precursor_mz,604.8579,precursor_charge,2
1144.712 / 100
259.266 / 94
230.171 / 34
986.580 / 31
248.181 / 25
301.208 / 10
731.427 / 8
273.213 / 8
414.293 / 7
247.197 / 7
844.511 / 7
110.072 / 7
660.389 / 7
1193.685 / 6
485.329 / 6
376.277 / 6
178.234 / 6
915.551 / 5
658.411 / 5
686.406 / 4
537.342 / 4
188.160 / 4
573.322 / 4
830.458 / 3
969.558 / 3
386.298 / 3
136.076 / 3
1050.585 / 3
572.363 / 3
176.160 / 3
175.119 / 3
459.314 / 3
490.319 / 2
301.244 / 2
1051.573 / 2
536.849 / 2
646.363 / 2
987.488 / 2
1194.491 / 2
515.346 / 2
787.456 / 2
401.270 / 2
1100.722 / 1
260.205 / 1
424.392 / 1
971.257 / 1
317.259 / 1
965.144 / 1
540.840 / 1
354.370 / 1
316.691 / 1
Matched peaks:
y_1+ +K[TMT6plex] 376.28
b_1+ +[TMT6plex]-A 301.21
b_2+ +I 414.29
b_3+ +A 485.33
b_4+ +S 572.36
b_5+ +N 686.41
y_2-CH4SO+ 459.31
y_4-CH4SO+ 660.39
y_5-CH4SO+ 731.43
y_6-CH4SO+ 844.51
a_1+ 273.21
a_2+ 386.30
a_5+ 658.41
whole tag 230.17
First choice: [TMT6plex]-AIASNM[Oxidation]K[TMT6plex]
Match probability: 0.90
Molecular formula: C46[13C]8H95N11[15N]2O15S
Bonds covered: 6 of 6
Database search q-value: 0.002
Source protein: Lipoamide acyltransferase component of branched-chain alpha-keto acid dehydrogenase complex (bfmBB, P37942)
Protein positions: 205-211
Species: Bacillus subtilis

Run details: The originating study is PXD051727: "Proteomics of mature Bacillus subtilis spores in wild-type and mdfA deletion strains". The material is from Bacillus subtilis PY79. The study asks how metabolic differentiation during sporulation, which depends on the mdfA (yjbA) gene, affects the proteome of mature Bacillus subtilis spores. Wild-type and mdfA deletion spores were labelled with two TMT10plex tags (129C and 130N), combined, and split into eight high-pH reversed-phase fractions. Recorded for this sample: strain: PY79; material: mature spores; extract: high pH reversed-phase peptide fraction; fraction: 6. The digest was prepared with trypsin. Tandem mass spectra were obtained on Orbitrap Fusion.